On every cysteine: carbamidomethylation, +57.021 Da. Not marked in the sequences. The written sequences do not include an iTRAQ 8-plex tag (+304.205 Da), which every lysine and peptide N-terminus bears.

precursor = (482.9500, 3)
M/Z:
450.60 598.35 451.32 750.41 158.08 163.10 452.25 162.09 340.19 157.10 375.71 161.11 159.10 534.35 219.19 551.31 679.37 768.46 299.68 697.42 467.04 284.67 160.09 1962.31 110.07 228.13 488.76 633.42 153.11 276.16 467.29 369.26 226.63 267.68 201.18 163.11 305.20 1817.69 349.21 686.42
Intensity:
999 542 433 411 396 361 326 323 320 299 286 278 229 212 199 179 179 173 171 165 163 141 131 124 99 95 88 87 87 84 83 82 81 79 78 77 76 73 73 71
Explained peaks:
y1 451.32
y2 598.35
y2^2+ 299.68
y3 697.42
y3^2+ 349.21
y4 768.46
b1 452.25
b2 551.31
b3 679.37
b4 750.41
y2-CH4SO 534.35
y2-CH4SO^2+ 267.68
y3-CH4SO 633.42
b4-CH4SO 686.42
Likeliest peptide: M[+15.9949]VQAVM[+15.9949]K - very strong, 99%
Modifications: oxidation on M1 and oxidation on M6; Molecular formula: C48[13C]14H111N15[15N]2O17S2

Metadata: Sample origin: Phaeodactylum tricornutum. Sample details: material: cells; fraction: fraction 2. Analysis was carried out on LTQ Orbitrap Velos.